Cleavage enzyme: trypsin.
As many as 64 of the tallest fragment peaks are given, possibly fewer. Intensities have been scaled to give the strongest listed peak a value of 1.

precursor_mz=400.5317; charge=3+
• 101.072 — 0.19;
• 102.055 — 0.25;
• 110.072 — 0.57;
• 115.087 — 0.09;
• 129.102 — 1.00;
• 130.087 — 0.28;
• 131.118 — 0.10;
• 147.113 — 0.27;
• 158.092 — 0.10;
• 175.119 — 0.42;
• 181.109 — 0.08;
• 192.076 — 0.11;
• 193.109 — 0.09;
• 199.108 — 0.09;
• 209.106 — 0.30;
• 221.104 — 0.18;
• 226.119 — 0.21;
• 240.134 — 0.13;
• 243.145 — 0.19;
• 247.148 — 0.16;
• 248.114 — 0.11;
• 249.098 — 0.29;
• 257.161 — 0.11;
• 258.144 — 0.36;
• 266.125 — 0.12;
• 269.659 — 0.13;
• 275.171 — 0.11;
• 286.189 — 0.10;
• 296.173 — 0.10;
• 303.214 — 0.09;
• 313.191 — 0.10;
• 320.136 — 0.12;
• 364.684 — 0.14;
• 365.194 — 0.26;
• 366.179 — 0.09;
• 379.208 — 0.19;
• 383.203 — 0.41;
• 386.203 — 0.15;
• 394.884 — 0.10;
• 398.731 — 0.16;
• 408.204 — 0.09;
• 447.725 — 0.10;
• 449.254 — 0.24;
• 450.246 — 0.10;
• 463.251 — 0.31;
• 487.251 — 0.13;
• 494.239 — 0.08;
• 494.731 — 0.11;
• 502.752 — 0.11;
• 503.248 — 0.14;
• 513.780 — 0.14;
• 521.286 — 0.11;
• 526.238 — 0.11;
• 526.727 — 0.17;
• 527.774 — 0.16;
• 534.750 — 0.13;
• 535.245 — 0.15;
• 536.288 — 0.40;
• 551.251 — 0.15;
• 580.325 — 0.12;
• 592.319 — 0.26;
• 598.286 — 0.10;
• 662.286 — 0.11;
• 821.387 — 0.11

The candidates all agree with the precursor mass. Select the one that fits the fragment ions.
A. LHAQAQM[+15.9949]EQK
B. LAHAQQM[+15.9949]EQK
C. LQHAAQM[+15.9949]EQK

Candidate C. Matched b and y fragment ions: 5 for A, 4 for B and 7 for C.

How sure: very strong
Identified fragments:
mz,ion
101.072,immonium Q
102.055,immonium E
110.072,immonium H
129.102,y(1)-H2O+
130.087,y(1)-NH3+
147.113,y(1)+
257.161,y(2)-H2O+
258.144,y(2)-NH3+
275.171,y(2)+
379.208,b(3)+
386.203,y(3)-H2O+
450.246,b(4)+
487.251,y(4)-CH4SO+
521.286,b(5)+
534.750,y(9)-H2O++
535.245,y(9)-NH3++
551.251,y(4)+
662.286,y(5)-NH3+
821.387,y(7)+